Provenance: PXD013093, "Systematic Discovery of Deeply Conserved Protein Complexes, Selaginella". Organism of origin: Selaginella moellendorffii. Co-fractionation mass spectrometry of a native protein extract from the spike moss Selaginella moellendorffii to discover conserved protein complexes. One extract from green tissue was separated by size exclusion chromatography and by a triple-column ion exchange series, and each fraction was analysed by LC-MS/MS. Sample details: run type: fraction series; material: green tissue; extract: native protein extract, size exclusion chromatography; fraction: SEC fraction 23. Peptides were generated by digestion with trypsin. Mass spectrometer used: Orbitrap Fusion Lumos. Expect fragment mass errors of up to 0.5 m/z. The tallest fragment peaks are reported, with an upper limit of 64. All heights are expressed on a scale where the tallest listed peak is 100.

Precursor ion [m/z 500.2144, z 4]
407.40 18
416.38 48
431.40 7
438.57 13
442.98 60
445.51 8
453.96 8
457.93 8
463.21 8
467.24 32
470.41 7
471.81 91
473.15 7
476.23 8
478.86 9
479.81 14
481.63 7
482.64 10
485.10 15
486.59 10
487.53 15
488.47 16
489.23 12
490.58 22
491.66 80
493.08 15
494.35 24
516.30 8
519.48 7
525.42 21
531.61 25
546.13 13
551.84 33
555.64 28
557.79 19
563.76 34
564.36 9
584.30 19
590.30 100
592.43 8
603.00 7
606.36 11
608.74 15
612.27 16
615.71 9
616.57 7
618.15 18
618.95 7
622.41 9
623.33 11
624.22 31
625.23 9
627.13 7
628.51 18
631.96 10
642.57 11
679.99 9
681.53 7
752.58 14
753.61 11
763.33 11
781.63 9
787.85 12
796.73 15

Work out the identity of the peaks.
{"407.40": "y3 +PYK", "494.35": "y4 +S", "623.33": "y5 +E", "416.38": "y10+++", "681.53": "y11++ +D", "551.84": "y13+++ +KY", "590.30": "y14+++ +D", "563.76": "b14+++", "624.22": "b10++ or y10++"}

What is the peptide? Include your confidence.
DDDKYDHDKDQESPYK (99%)